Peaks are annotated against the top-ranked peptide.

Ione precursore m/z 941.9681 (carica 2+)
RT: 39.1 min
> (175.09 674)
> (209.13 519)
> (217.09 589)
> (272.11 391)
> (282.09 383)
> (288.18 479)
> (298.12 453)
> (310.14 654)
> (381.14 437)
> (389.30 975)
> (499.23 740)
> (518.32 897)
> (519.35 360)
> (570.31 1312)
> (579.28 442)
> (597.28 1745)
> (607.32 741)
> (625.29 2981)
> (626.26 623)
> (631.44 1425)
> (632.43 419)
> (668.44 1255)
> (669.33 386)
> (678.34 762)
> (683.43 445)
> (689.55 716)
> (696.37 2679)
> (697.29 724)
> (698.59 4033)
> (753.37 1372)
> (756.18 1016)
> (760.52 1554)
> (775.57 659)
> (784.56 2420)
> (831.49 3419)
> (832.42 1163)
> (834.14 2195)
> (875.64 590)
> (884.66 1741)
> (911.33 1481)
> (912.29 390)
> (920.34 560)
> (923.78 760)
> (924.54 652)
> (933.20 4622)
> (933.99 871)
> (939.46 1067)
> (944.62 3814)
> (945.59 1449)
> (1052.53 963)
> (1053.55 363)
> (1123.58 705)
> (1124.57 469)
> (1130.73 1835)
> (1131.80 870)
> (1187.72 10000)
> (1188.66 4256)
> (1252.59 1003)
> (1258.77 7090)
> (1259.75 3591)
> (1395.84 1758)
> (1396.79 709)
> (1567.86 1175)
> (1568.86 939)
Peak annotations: 175.09 (y1 +R); 389.30 (y3 +TI); 518.32 (y4 +E); 631.44 (y5 +I); 760.52 (y6 +E); 831.49 (y7 +A); 944.62 (y8 +L); 1130.73 (y9 +W); 1187.72 (y10 +G); 1258.77 (y11 +A); 1395.84 (y12 +H); 698.59 (y12^2); 756.18 (y13^2 +D); 1567.86 (y14 +G); 784.56 (y14^2); 834.14 (y15^2 +V); 884.66 (y16^2 +T); 217.09 (b2 +DT); 625.29 (b6); 696.37 (b7 +A); 753.37 (b8 +G); 939.46 (b9 +W); 1052.53 (b10 +L); 1123.58 (b11 +A); 1252.59 (b12 +E); 683.43 (b13^2 +I); 689.55 (y12-H2O^2); 775.57 (y14-H2O^2); 875.64 (y16-H2O^2); 298.12 (b3-H2O); 607.32 (b6-H2O); 678.34 (b7-H2O); 597.28 (a6); 668.44 (a7); 933.20 (prec-H2O^2); 519.35 (y4+i); 626.26 (b6+i); 632.43 (y5+i); 697.29 (b7+i); 832.42 (y7+i); 945.59 (y8+i); 1053.55 (b10+i); 1124.57 (b11+i); 1131.80 (y9+i); 1188.66 (y10+i); 1259.75 (y11+i); 1396.79 (y12+i); 1568.86 (y14+i)
Best hit: DTVGDHAGWLAEIETIR - confident
Mass error: -0.2 ppm
Bonds covered: 15 of 16

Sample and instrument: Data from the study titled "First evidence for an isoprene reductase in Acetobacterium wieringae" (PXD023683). Recorded for this sample: organism: enrichment culture (Acetobacterium wieringae and Comamonas sp.); material: cells; medium: H2/bicarbonate minimal medium; treatment: no isoprene; time: 10 days. Protease used: trypsin. Which instrument and fragmentation? Orbitrap Fusion Lumos and HCD. Low-resolution MS/MS; allow 0.5 m/z on fragment masses.